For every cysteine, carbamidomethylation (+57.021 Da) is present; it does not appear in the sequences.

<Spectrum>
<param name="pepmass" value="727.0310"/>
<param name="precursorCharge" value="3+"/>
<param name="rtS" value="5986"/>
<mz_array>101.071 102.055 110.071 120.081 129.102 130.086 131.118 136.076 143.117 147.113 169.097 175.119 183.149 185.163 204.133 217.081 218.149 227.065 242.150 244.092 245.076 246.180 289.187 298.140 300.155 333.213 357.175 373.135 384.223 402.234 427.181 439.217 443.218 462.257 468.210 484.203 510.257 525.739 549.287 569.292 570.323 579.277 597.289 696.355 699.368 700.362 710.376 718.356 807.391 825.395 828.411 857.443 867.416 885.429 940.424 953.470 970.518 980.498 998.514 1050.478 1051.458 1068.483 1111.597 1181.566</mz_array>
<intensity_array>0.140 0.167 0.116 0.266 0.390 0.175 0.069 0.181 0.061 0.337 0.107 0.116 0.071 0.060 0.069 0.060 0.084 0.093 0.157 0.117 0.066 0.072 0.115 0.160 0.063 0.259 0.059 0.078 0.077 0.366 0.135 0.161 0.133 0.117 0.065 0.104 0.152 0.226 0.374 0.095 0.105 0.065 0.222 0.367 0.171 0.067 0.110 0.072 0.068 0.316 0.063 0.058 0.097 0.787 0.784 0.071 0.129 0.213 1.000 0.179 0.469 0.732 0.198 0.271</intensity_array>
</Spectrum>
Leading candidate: KSSVPAEEGLIQDEFSESVK
Certainty: 99%
Modified residues: none; Molecular formula: C94H151N23O36; Mass error: +0.9 ppm; Intensity explained: 85%; Backbone bonds with an ion: 15 of 19; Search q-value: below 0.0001; Protein: Leucyl-cystinyl aminopeptidase (Lnpep, Q8C129); Location: 334-353; Organism: Mus musculus; Measured neutral mass: 2178.071 Da
Peak labels:
y1: 147.113
y2: 246.180
y3: 333.213
y4: 462.257
y5: 549.287
y6: 696.355
y7: 825.395
y8: 940.424
y9: 1068.483
y10: 1181.566
b4: 402.234
b6: 570.323
b7: 699.368
b8: 828.411
b9: 885.429
b9^2: 443.218
b10: 998.514
b11: 1111.597
y1-18: 129.102
y1-17: 130.086
y7-18: 807.391
y9-18: 1050.478
y9-17: 1051.458
y9-18^2: 525.739
b4-18: 384.223
b9-18: 867.416
b10-18: 980.498
a10: 970.518
int PA: 169.097
int SE: 217.081
int DE-18: 227.065
int IQ: 242.150
int QD: 244.092
int DE: 245.076
int PAE: 298.140
int EGL: 300.155
int IQD: 357.175
int QDE: 373.135
int PAEE: 427.181
int PAEEG: 484.203
int PAEEGL: 597.289
immonium Q: 101.071
immonium E: 102.055
immonium F: 120.081

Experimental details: The biological material was derived from Mus musculus. Sample conditions: genotype: wild type; material: spleen; extract: integral membrane fraction (carbonate-extracted); time: adult. Protease: trypsin.